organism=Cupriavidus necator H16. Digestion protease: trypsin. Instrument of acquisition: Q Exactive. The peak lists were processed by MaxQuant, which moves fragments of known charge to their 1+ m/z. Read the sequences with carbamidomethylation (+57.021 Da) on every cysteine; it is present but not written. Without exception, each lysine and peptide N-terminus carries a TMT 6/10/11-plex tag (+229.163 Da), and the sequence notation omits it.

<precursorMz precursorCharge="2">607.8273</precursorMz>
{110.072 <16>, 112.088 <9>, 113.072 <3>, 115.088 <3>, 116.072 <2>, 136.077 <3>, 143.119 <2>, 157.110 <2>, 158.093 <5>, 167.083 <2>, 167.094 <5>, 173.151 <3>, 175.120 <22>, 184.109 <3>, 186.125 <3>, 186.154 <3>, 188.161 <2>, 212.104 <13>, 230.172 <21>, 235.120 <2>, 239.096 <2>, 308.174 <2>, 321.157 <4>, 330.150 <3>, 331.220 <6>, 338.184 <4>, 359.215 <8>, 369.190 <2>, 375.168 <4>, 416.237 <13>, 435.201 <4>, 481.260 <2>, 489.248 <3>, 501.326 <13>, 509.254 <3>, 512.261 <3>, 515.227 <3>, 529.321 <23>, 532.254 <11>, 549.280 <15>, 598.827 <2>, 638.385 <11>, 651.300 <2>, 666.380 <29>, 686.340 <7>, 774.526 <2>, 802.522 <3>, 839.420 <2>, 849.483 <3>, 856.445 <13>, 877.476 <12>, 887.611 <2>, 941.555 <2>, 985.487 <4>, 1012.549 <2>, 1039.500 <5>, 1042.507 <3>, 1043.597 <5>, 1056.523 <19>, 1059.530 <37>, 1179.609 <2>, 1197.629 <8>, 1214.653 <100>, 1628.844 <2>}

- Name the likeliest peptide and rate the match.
  EGIHPNYR
Estimated confidence: very strong
Could also be: -

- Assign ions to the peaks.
  1214.653 parent | 666.380 b4 | 529.321 b3 | 175.120 y1 | 230.172 cleaved tag | 110.072 Imm-H | 549.280 y4 | 501.326 a3 | 416.237 b2 | 856.445 y7 | 212.104 int(PN) | 877.476 b6 | 638.385 a4 | 532.254 y4-NH3 | 112.088 Imm-R-NH3 | 359.215 b1 | 686.340 y5 | 331.220 a1 | 158.093 y1-NH3 | 435.201 y3-NH3 | 375.168 int(PNY) | 338.184 y2 | 321.157 y2-NH3 | 849.483 a6 | 136.077 Imm-Y | 512.261 b7-NH3++ | 184.109 int(PN-CO) | 235.120 int(HP) | 598.827 parent-H2O++ | 308.174 int(GIH) | 839.420 y7-NH3 | 157.110 y1-H2O

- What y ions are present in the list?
  y1, y2, y4, y5 and y7.

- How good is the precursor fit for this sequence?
  Referenced to the computed m/z of 607.8276, the error is -0.5 ppm.